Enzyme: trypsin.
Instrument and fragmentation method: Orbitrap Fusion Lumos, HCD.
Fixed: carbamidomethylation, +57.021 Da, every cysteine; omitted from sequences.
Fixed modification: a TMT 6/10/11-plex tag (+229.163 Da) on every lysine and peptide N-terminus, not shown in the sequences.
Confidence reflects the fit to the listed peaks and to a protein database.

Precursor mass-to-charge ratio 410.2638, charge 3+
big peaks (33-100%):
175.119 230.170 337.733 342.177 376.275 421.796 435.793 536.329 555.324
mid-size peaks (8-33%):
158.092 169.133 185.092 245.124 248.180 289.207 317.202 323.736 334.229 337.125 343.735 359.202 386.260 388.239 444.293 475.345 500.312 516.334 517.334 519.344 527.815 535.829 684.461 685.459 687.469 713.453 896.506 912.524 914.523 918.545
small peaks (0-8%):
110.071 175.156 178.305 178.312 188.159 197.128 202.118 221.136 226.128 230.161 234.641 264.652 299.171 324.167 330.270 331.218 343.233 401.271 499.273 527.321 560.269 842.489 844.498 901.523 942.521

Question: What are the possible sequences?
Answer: SKPVPSR (0.85) / another sequence or form (0.15)

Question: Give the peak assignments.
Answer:
y1: 175.12
y3: 359.20
y5: 555.32
b1: 317.20
b2++: 337.73
b3++: 386.26
b4++: 435.79
y1-NH3: 158.09
y2-NH3: 245.12
y3-NH3: 342.18
a1: 289.21
tag ion: 230.17

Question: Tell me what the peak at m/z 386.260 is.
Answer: For m/z 386.260, the assignment is b3++: the first 3 residues (SKP), charge 2+.

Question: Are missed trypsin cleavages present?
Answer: The peptide contains none.